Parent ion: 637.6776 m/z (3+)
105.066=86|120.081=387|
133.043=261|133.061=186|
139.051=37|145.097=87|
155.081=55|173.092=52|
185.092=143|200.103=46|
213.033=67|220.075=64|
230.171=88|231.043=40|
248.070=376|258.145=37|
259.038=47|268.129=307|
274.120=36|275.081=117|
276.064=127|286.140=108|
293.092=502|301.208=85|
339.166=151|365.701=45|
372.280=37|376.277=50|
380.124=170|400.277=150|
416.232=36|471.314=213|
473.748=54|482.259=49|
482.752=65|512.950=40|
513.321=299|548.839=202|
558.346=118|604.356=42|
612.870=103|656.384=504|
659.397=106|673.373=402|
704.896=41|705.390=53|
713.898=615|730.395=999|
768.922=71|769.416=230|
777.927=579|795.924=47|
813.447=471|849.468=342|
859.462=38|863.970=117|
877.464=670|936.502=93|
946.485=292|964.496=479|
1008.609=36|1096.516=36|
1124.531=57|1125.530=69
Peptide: (+42.01)-AATAQDSQAPLRGPEK(+229.16) [high, 99%]
Modifications: acetylation on the N-terminus and a TMT 6/10/11-plex tag on K16
Formula: C78[13C]4H136N23[15N]O28
Calculated monoisotopic mass: 1910.0060 Da
Intensity explained: 38%
Bonds covered: 10 of 15
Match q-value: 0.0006
Source protein: Coatomer subunit gamma (CHLRE_06g310750v5, A0A2K3DRN1)
Protein's organism: Chlamydomonas reinhardtii
Neutral mass: 1910.011 Da
Order not fixed by the main ion series: A1-A2, P10-R12, G13-E15
Fragment assignments:
- b2, 185.092
- whole tag, 230.171
- a3, 258.145
- b3-H2O, 268.129
- b3, 286.140
- b4-H2O, 339.166
- y1, 376.277
- y7²⁺, 513.321
- y8²⁺, 548.839
- y9-NH3²⁺, 604.356
- y9²⁺, 612.870
- y10²⁺, 656.384
- y4, 659.397
- y11-H2O²⁺, 704.896
- y11-NH3²⁺, 705.390
- y11²⁺, 713.898
- y12-H2O²⁺, 768.922
- y12-NH3²⁺, 769.416
- y12²⁺, 777.927
- y13²⁺, 813.447
- y14²⁺, 863.970
- y7-NH3, 1008.609

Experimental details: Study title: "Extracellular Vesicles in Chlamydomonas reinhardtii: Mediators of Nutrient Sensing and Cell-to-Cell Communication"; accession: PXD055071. Sample species: Chlamydomonas reinhardtii. Protein digestion was performed with trypsin. MS2 spectra: HCD, acquired on Orbitrap Fusion.